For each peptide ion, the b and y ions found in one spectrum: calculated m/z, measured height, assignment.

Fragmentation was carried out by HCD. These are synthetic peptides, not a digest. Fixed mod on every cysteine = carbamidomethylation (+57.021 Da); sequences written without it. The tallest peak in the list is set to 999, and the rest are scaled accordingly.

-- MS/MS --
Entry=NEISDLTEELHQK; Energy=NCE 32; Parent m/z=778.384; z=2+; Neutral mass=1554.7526
| m/z | intensità | assegnazione |
| --- | --- | --- |
| 147.113 | 40 | y1 |
| 244.093 | 999 | b2 |
| 275.171 | 63 | y2 |
| 357.177 | 374 | b3 |
| 412.230 | 275 | y3 |
| 444.209 | 28 | b4 |
| 499.269 | 31 | y8²⁺ |
| 525.314 | 109 | y4 |
| 556.783 | 16 | y9²⁺ |
| 559.236 | 57 | b5 |
| 600.299 | 54 | y10²⁺ |
| 641.302 | 13 | b11²⁺ |
| 654.357 | 107 | y5 |
| 656.841 | 70 | y11²⁺ |
| 672.320 | 17 | b6 |
| 721.362 | 19 | y12²⁺ |
| 773.368 | 14 | b7 |
| 783.400 | 142 | y6 |
| 884.447 | 325 | y7 |
| 997.531 | 167 | y8 |
| 1031.453 | 11 | b9 |
| 1112.558 | 189 | y9 |
| 1199.590 | 748 | y10 |
| 1281.596 | 15 | b11 |
| 1312.674 | 244 | y11 |
| 1409.654 | 12 | b12 |

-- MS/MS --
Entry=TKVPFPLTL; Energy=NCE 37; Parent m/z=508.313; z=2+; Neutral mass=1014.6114
| m/z | intensità | assegnazione |
| --- | --- | --- |
| 132.102 | 462 | y1 |
| 230.150 | 541 | b2 |
| 233.150 | 999 | y2 |
| 329.218 | 518 | b3 |
| 335.700 | 102 | b6²⁺ |
| 346.234 | 36 | y3 |
| 426.271 | 331 | b4 |
| 443.286 | 277 | y4 |
| 573.340 | 632 | b5 |
| 590.355 | 64 | y5 |
| 670.392 | 48 | b6 |
| 687.408 | 27 | y6 |
| 783.476 | 98 | b7 |
| 786.476 | 28 | y7 |

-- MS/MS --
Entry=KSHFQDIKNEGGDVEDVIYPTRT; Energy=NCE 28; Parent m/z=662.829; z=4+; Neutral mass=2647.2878
| m/z | intensità | assegnazione |
| --- | --- | --- |
| 120.066 | 141 | y1 |
| 237.637 | 153 | y4²⁺ |
| 319.169 | 274 | y5²⁺ |
| 377.214 | 46 | y3 |
| 474.267 | 999 | y4 |
| 486.232 | 68 | b13³⁺ |
| 519.255 | 75 | b14³⁺ |
| 600.611 | 292 | b16³⁺ |
| 637.330 | 940 | y5 |
| 728.844 | 220 | b13²⁺ |
| 743.347 | 94 | b6 |
| 750.414 | 416 | y6 |
| 778.379 | 209 | b14²⁺ |
| 842.900 | 122 | b15²⁺ |
| 856.431 | 133 | b7 |
| 900.413 | 871 | b16²⁺ |
| 949.948 | 752 | b17²⁺ |
| 1006.490 | 264 | b18²⁺ |

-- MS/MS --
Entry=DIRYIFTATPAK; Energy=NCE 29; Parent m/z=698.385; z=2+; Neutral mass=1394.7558
| m/z | intensità | assegnazione |
| --- | --- | --- |
| 147.113 | 142 | y1 |
| 218.150 | 46 | y2 |
| 229.118 | 13 | b2 |
| 315.203 | 702 | y3 |
| 385.219 | 28 | b3 |
| 416.250 | 70 | y4 |
| 455.245 | 16 | b7²⁺ |
| 487.287 | 24 | y5 |
| 490.764 | 17 | b8²⁺ |
| 541.287 | 37 | b9²⁺ |
| 548.283 | 9 | b4 |
| 584.330 | 31 | y10²⁺ |
| 588.335 | 26 | y6 |
| 589.814 | 8 | b10²⁺ |
| 625.332 | 7 | b11²⁺ |
| 640.872 | 999 | y11²⁺ |
| 661.367 | 35 | b5 |
| 735.404 | 34 | y7 |
| 808.435 | 39 | b6 |
| 848.488 | 11 | y8 |
| 909.483 | 41 | b7 |
| 980.520 | 102 | b8 |
| 1011.551 | 21 | y9 |
| 1081.568 | 398 | b9 |
| 1249.658 | 52 | b11 |

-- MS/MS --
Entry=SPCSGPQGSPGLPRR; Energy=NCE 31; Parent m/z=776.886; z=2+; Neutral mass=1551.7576
| m/z | intensità | assegnazione |
| --- | --- | --- |
| 175.119 | 999 | y1 |
| 185.092 | 417 | b2 |
| 345.123 | 275 | b3 |
| 428.273 | 205 | y3 |
| 432.155 | 216 | b4 |
| 489.176 | 190 | b5 |
| 532.802 | 222 | y10²⁺ |
| 561.312 | 510 | y11²⁺ |
| 604.828 | 471 | y12²⁺ |
| 684.844 | 842 | y13²⁺ |
| 689.830 | 192 | b14²⁺ |
| 695.431 | 238 | y6 |
| 714.288 | 143 | b7 |
| 733.370 | 550 | y14²⁺ |
| 858.341 | 257 | b9 |
| 1121.617 | 165 | y11 |
| 1208.649 | 211 | y12 |
| 1378.653 | 522 | b14 |

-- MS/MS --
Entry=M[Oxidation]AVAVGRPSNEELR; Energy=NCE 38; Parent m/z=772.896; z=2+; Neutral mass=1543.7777
| m/z | intensità | assegnazione |
| --- | --- | --- |
| 175.119 | 684 | y1 |
| 219.080 | 177 | b2 |
| 288.203 | 999 | y2 |
| 318.148 | 234 | b3 |
| 389.185 | 68 | b4 |
| 417.246 | 177 | y3 |
| 422.712 | 58 | y7²⁺ |
| 546.288 | 43 | y4 |
| 578.807 | 46 | y10²⁺ |
| 614.326 | 47 | y11²⁺ |
| 699.378 | 396 | y13²⁺ |
| 747.363 | 47 | y6 |
| 844.416 | 822 | y7 |
| 1057.538 | 67 | y9 |
| 1257.589 | 51 | b12 |

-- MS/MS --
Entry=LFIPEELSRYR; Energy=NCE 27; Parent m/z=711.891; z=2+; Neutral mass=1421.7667
| m/z | intensità | assegnazione |
| --- | --- | --- |
| 175.119 | 177 | y1 |
| 261.160 | 697 | b2 |
| 338.182 | 61 | y2 |
| 347.703 | 19 | y5²⁺ |
| 374.244 | 102 | b3 |
| 412.225 | 97 | y6²⁺ |
| 525.272 | 999 | y8²⁺ |
| 581.315 | 16 | y4 |
| 581.814 | 291 | y9²⁺ |
| 655.349 | 89 | y10²⁺ |
| 694.399 | 101 | y5 |
| 823.442 | 62 | y6 |
| 952.485 | 48 | y7 |
| 1049.537 | 530 | y8 |
| 1085.599 | 20 | b9 |
| 1162.621 | 21 | y9 |
| 1248.662 | 70 | b10 |

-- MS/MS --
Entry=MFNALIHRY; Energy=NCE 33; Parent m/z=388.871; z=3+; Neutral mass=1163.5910
| m/z | intensità | assegnazione |
| --- | --- | --- |
| 182.081 | 82 | y1 |
| 238.124 | 83 | y3²⁺ |
| 279.116 | 37 | b2 |
| 294.666 | 113 | y4²⁺ |
| 338.182 | 214 | y2 |
| 351.208 | 73 | y5²⁺ |
| 386.727 | 78 | y6²⁺ |
| 393.159 | 66 | b3 |
| 443.748 | 42 | y7²⁺ |
| 464.196 | 27 | b4 |
| 475.241 | 851 | y3 |
| 588.325 | 999 | y4 |
| 701.409 | 464 | y5 |
| 772.446 | 423 | y6 |
| 886.489 | 187 | y7 |

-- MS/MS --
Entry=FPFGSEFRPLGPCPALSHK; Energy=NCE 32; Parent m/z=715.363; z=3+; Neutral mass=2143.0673
| m/z | intensità | assegnazione |
| --- | --- | --- |
| 147.113 | 230 | y1 |
| 245.128 | 429 | b2 |
| 284.172 | 202 | y2 |
| 371.204 | 187 | y3 |
| 484.288 | 72 | y4 |
| 652.378 | 209 | y6 |
| 665.293 | 54 | b6 |
| 740.398 | 173 | y13²⁺ |
| 746.856 | 56 | b13²⁺ |
| 804.919 | 85 | y14²⁺ |
| 830.901 | 73 | b15²⁺ |
| 848.435 | 239 | y15²⁺ |
| 876.946 | 977 | y16²⁺ |
| 887.443 | 82 | b16²⁺ |
| 909.461 | 111 | y8 |
| 950.480 | 999 | y17²⁺ |
| 966.483 | 75 | y9 |
| 999.007 | 130 | y18²⁺ |
| 1176.619 | 96 | y11 |

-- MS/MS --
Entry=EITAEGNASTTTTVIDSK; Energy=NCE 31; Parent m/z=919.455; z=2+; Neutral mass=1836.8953
| m/z | intensità | assegnazione |
| --- | --- | --- |
| 147.113 | 280 | y1 |
| 234.145 | 406 | y2 |
| 243.134 | 737 | b2 |
| 344.182 | 419 | b3 |
| 349.172 | 635 | y3 |
| 415.219 | 223 | b4 |
| 462.256 | 689 | y4 |
| 561.324 | 301 | y5 |
| 662.372 | 328 | y6 |
| 715.326 | 162 | b7 |
| 747.868 | 106 | y15²⁺ |
| 763.420 | 182 | y7 |
| 786.363 | 205 | b8 |
| 798.392 | 102 | y16²⁺ |
| 864.467 | 270 | y8 |
| 965.515 | 346 | y9 |
| 1052.547 | 933 | y10 |
| 1123.584 | 494 | y11 |
| 1237.627 | 260 | y12 |
| 1294.649 | 999 | y13 |
| 1423.691 | 469 | y14 |
| 1494.728 | 267 | y15 |

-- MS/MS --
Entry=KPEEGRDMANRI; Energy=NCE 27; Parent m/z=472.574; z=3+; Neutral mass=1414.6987
| m/z | intensità | assegnazione |
| --- | --- | --- |
| 132.102 | 4 | y1 |
| 226.155 | 17 | b2 |
| 349.185 | 3 | b6²⁺ |
| 355.198 | 3 | b3 |
| 406.698 | 9 | b7²⁺ |
| 466.740 | 51 | y8²⁺ |
| 484.240 | 8 | b4 |
| 507.737 | 3 | b9²⁺ |
| 531.261 | 48 | y9²⁺ |
| 595.783 | 119 | y10²⁺ |
| 604.324 | 17 | y5 |
| 644.309 | 999 | y11²⁺ |
| 719.350 | 6 | y6 |
| 812.390 | 3 | b7 |